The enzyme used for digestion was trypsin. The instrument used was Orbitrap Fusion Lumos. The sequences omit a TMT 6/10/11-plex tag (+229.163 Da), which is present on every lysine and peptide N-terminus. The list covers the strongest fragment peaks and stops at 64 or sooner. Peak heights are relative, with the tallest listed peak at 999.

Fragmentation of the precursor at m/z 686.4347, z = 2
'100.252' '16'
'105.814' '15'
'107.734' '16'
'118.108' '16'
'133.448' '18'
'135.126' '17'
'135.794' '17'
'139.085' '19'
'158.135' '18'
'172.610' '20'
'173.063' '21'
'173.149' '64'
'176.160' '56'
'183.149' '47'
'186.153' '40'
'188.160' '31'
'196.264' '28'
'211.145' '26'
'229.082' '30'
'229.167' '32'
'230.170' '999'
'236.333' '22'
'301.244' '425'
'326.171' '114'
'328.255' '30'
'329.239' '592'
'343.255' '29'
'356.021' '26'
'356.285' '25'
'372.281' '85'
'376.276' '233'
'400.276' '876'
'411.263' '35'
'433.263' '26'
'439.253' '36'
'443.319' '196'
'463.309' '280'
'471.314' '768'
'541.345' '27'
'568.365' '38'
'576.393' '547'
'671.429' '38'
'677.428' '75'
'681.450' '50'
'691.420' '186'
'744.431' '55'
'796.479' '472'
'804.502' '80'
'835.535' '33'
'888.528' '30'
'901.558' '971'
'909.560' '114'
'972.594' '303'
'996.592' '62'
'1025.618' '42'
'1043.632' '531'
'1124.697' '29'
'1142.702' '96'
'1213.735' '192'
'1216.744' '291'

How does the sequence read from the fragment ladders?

The precursor appears at m/z 686.4347 with charge 2+; its neutral mass is 1370.855 Da.

y ions in order from the C-terminus, measured from water plus a proton (19.018):
y1 376.276: +357.258 = K(+229.16)
y2 463.309: +87.033 = S
y3 576.393: +113.084 = L/I
y4 691.420: +115.027 = D
y5 804.502: +113.082 = L/I
y6 901.558: +97.056 = P
y7 972.594: +71.036 = A
y8 1043.632: +71.038 = A
Beyond the last y ion, up to the whole peptide (MH+): 328.23 = V with the terminal +229.16

With a proton (1.007) as the starting point, the b ladder from the N-terminus reads:
b1 329.239: +328.232 = V with the terminal +229.16
b2 400.276: +71.037 = A
b3 471.314: +71.038 = A
b4 568.365: +97.051 = P
b5 681.450: +113.085 = L/I
b6 796.479: +115.029 = D
b7 909.560: +113.081 = L/I
b8 996.592: +87.032 = S
Between the last b ion and the whole peptide (MH+ - H2O): 357.26 = K(+229.16)

Match: VAAPLDLSK, calculated mass 1370.854 Da. The steps do not tell L from I, so the letters chosen there are not shown by the ladders.

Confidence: confident, 99%
Peak assignments:
183.149	int(PL-CO)
211.145	int(PL)
230.170	tag ion
301.244	a1+
326.171	int(PLD)
329.239	b1+
372.281	a2+
376.276	y1+
400.276	b2+
439.253	int(PLDL)
443.319	a3+
463.309	y2+
471.314	b3+
568.365	b4+
576.393	y3+
677.428	p-H2O++
681.450	b5+
691.420	y4+
796.479	b6+
804.502	y5+
901.558	y6+
909.560	b7+
972.594	y7+
996.592	b8+
1025.618	y8-H2O+
1043.632	y8+